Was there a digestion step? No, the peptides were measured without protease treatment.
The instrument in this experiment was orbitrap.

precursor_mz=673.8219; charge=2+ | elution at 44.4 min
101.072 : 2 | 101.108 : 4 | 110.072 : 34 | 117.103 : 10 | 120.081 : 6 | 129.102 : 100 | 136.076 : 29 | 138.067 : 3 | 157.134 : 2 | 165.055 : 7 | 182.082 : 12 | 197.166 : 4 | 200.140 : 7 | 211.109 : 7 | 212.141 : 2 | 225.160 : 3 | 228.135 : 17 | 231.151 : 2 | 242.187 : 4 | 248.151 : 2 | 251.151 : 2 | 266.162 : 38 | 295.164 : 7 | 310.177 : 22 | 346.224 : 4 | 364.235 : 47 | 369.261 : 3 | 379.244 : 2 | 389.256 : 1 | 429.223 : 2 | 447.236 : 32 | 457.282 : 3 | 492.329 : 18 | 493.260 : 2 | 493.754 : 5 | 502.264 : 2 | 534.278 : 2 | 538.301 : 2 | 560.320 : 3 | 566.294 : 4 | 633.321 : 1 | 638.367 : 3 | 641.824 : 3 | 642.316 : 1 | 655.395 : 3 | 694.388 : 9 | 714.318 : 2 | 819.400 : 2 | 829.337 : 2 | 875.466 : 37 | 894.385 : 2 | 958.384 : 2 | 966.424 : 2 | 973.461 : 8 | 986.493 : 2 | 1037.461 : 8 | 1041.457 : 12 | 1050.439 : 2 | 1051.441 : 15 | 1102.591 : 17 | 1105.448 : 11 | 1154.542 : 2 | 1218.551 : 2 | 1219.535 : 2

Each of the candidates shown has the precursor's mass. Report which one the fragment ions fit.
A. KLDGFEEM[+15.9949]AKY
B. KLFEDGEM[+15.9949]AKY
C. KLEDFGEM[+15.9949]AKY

The answer is B.

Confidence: confident
Peak identities: {"101.11": "a1+", "120.08": "Imm-F", "136.08": "Imm-Y", "182.08": "y1+", "225.16": "b2-NH3+", "242.19": "b2+", "310.18": "y2+", "389.26": "b3+", "633.32": "b5+", "641.82": "precursor-CH4SO++", "714.32": "y6+", "819.40": "b7+", "829.34": "y7+", "894.39": "y8-CH4SO+", "958.38": "y8+", "966.42": "b8+", "973.46": "b9-CH4SO+", "1037.46": "b9+", "1041.46": "y9-CH4SO+", "1105.45": "y9+", "1154.54": "y10-CH4SO+", "1218.55": "y10+"}